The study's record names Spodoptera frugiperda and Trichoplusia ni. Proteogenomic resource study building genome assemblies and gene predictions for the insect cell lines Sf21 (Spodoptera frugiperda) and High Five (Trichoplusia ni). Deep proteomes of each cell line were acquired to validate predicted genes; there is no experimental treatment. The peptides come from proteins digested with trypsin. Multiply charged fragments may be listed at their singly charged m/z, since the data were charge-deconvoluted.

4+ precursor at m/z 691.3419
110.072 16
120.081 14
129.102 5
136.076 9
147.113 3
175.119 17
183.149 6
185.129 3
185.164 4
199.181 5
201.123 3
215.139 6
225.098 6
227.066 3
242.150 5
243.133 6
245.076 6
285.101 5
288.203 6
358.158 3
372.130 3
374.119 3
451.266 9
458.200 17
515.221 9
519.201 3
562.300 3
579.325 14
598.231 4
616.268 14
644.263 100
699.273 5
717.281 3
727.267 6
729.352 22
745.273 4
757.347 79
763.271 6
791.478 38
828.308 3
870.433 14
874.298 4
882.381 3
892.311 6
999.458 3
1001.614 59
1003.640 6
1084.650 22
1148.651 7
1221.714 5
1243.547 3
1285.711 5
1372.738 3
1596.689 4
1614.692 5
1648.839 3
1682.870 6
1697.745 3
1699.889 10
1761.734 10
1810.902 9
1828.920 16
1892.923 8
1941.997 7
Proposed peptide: RGEDGEIIEDEFSHM[Oxidation]PIVLQYLR (0.99)
Theoretical neutral mass: 2761.3381 Da
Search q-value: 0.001
Source protein: Mitochondrial import inner membrane translocase subunit TIM50 (LOC118274163, A0A2H1WSQ7)
Order not shown by the fragments: R1-D4, E9-D10, P16-I17, V18-L19
Fragment ions:
110.072 16 immonium H
120.081 14 immonium F
129.102 5 none
136.076 9 immonium Y
147.113 3 none
175.119 17 y1
183.149 6 none
185.129 3 none
185.164 4 none
199.181 5 none
201.123 3 none
215.139 6 internal EI-28
225.098 6 internal SH
227.066 3 internal ED-18
242.150 5 internal LQ
243.133 6 internal EI
245.076 6 internal ED
285.101 5 internal HM[Oxidation]
288.203 6 y2
358.158 3 none
372.130 3 none
374.119 3 internal EDE
451.266 9 y3
458.200 17 b4
515.221 9 b5
519.201 3 internal FSHM[Oxidation]
562.300 3 y4-17
579.325 14 y4
598.231 4 none
616.268 14 a6
644.263 100 b6
699.273 5 none
717.281 3 none
727.267 6 none
729.352 22 a7
745.273 4 none
757.347 79 b7
763.271 6 none
791.478 38 y6
828.308 3 none
870.433 14 b8
874.298 4 none
882.381 3 none
892.311 6 none
999.458 3 none
1001.614 59 y8
1003.640 6 none
1084.650 22 y9-64
1148.651 7 y9
1221.714 5 y10-64
1243.547 3 b11
1285.711 5 y10
1372.738 3 y11
1596.689 4 b14-18
1614.692 5 b14
1648.839 3 y13
1682.870 6 none
1697.745 3 b15-64
1699.889 10 y14-64
1761.734 10 b15
1810.902 9 none
1828.920 16 y15-64
1892.923 8 y15
1941.997 7 y16-64